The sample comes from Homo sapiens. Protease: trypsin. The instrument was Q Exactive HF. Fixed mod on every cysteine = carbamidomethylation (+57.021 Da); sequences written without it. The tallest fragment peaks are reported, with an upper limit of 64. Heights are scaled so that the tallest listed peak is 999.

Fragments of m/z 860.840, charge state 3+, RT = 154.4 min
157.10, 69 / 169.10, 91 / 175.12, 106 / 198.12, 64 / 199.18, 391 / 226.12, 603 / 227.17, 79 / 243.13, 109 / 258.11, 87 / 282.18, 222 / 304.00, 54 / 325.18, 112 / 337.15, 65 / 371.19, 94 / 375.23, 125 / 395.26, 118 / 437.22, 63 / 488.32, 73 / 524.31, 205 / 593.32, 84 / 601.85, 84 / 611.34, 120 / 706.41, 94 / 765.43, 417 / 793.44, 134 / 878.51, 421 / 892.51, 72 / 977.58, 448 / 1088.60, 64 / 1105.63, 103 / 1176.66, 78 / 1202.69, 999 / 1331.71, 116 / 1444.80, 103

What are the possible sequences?
#1 LIPALLESLSVLEPQVLNYLSLR (confidence 99%)

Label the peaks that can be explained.
1202.69 y10 | 226.12 int PQ | 977.58 y8 | 878.51 y7 | 765.43 y6 | 199.18 a2 | 282.18 int IPA | 524.31 int PALLE | 375.23 y3 | 611.34 int PALLES | 395.26 b4 | 1331.71 y11 | 325.18 int PQV | 243.13 int LE | 175.12 y1 | 1105.63 y9 | 1444.80 y12 | 169.10 int PA | 601.85 y10²⁺ | 227.17 b2 | 488.32 y4 | 198.12 int PQ-CO | 1088.60 y9-NH3

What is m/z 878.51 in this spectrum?
m/z 878.51 corresponds to y7, i.e. the last 7 residues (LNYLSLR), charge 1+.

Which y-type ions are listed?
y1, y3, y4, y6, y7, y8, y9, y10, y11 and y12.

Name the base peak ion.
It is y10 at m/z 1202.69: the last 10 residues (PQVLNYLSLR), charge 1+.

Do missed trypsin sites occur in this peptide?
No missed cleavages.